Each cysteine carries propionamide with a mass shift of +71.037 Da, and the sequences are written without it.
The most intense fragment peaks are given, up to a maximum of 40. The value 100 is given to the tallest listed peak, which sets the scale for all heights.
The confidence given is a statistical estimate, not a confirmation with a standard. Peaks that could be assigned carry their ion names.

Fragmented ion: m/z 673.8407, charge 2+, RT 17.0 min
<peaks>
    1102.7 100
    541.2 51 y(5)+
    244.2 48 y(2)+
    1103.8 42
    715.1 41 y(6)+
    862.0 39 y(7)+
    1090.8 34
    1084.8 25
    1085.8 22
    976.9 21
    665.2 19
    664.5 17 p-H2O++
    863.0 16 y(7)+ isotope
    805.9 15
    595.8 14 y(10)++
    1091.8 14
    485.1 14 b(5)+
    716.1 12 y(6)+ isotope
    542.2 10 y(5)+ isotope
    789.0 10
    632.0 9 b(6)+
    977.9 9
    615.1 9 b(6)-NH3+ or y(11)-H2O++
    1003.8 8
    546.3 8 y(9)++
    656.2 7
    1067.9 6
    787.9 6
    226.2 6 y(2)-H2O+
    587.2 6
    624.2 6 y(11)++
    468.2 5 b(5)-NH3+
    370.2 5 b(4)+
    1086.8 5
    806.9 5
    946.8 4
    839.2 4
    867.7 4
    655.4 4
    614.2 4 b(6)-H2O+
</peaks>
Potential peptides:
  VGVNDFCPTVPK, 0.99
Modified residues: only the fixed ones
Precursor mass error: -2.4 ppm
Cleavages seen: 8 of 11
Protein match: Asporin (ASPN, Q9BXN1)
Species: Homo sapiens

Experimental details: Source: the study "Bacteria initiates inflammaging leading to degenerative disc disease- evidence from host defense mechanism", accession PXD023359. This one is from Homo sapiens. Sample details: clinical group: normal disc. The protease here was trypsin. Instrument: LTQ Orbitrap Velos; fragmentation: CID. Fragment m/z values are accurate only to about 0.5.